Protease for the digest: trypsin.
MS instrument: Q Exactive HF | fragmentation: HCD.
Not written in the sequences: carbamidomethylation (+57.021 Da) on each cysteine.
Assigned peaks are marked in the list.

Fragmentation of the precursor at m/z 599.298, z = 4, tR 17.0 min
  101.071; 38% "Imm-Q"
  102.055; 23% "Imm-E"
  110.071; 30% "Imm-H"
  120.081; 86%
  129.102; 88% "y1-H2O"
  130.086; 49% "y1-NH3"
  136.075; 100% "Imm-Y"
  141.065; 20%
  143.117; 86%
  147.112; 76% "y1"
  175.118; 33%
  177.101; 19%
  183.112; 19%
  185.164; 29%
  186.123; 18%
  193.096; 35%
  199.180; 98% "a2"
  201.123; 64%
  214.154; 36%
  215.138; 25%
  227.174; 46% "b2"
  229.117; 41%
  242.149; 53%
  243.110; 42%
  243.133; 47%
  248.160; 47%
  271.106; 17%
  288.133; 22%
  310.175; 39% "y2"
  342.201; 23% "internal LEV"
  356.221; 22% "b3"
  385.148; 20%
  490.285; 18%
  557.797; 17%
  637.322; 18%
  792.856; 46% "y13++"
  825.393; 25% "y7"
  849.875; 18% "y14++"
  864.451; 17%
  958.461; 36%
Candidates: {"ILEVLQNPECHHVSAEDLYK": "90%"}
PTMs: only the fixed ones
Chemical formula: C105H164N28O34S
Share of listed intensity explained: 45%
Measured neutral mass: 2393.163 Da
Order taken from the database: V4-Q6, P8-V13, S14-L18